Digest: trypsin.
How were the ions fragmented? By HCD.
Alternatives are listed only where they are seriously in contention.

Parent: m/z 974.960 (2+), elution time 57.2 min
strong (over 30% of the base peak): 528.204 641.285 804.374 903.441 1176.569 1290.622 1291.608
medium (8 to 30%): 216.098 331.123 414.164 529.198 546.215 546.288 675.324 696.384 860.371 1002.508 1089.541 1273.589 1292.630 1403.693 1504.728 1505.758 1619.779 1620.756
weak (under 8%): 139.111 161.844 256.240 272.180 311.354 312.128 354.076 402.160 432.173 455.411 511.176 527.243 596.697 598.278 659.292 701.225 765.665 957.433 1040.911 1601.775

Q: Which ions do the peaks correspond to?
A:
internal-SQ: 216.098
b_3-H2O: 312.128
internal-SQD: 331.123
internal-SQDT: 432.173
b_5-H2O: 528.204
b_5: 546.215
y_5: 546.288
b_6-H2O: 641.285
b_6: 659.292
y_6: 675.324
y_7: 804.374
b_8: 860.371
y_8: 903.441
y_9: 1002.508
y_10: 1089.541
y_11: 1176.569
y_12-NH3: 1273.589
y_12: 1290.622
y_13: 1403.693
y_14: 1504.728
y_15-H2O: 1601.775
y_15: 1619.779

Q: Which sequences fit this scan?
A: (+43.01)-ASQDTINSSVVEENGEVK
P(correct): 99%
Could also be: none found

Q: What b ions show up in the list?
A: b5, b6 and b8.

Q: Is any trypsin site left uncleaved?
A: Missed sites: 0.

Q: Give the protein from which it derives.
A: PR domain zinc finger protein 2 (PRDM2, Q13029), residues 463 to 480.

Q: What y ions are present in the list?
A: y5, y6, y7, y8, y9, y10, y11, y12, y13, y14 and y15.